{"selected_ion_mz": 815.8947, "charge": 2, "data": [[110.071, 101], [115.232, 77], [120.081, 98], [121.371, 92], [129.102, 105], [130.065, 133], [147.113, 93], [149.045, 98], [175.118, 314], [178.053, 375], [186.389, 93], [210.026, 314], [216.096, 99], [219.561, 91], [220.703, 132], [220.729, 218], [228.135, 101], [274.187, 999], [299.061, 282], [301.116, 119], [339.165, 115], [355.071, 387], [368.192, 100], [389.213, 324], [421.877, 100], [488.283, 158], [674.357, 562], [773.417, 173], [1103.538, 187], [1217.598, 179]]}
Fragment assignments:
175.12,y1 +R
274.19,y2 +V
389.21,y3 +D
488.28,y4 +V
674.36,y5 +W
773.42,y6 +V
1103.54,y9 +SQD
1217.60,y10 +N
301.12,b4
216.10,a3
228.14,int LN
Best hit: EGGGLNSQDVWVDVR [0.99]
PTMs: none
Chemical formula: C69H107N21O25
Calculated monoisotopic mass: 1629.7747 Da
Precursor error: +0.1 ppm
Matched intensity: 52%
Bonds covered: 9 of 14
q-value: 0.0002
Measured neutral mass: 1629.775 Da

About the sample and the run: The peptides result from digestion with trypsin. For these measurements the instrument was Orbitrap Fusion. These are deconvoluted peaks, so an ion of higher charge, the precursor included, can appear at its 1+ m/z.